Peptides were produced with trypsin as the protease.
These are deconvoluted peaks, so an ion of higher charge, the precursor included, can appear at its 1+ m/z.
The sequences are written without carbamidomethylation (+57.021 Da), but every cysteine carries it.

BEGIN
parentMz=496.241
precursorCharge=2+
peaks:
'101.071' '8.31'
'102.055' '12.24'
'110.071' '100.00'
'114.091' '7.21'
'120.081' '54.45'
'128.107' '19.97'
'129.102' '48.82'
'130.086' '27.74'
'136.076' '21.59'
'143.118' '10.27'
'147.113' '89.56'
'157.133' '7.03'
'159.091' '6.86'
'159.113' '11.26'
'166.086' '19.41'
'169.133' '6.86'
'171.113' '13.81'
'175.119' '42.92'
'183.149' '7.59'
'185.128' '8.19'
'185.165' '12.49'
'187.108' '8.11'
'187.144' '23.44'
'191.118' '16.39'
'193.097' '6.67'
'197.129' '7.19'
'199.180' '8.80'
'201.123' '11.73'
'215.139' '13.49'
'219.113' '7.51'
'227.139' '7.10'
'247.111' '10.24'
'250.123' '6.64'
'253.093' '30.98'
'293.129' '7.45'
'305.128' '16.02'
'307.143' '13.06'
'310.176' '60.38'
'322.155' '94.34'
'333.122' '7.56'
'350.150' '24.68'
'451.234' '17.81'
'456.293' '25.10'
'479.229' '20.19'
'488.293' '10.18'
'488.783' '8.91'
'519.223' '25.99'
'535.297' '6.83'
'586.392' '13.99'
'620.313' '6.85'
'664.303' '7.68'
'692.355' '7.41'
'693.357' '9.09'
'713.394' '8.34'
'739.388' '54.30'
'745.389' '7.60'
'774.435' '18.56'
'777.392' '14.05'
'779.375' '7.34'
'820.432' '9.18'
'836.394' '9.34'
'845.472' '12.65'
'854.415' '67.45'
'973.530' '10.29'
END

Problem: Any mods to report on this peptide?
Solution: No modification to report.

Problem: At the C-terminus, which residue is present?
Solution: That is arginine (R).

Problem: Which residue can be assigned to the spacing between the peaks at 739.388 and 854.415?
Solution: Difference 115.027, in line with aspartate (D) (residue mass 115.027).

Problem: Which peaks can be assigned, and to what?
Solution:
110.071,immonium H
120.081,immonium F
175.119,y1
253.093,b2
451.234,internal-GFFV
535.297,y4
739.388,y6
854.415,y7

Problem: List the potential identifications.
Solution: HDGFFVNR
How sure: 0.95
Also possible: -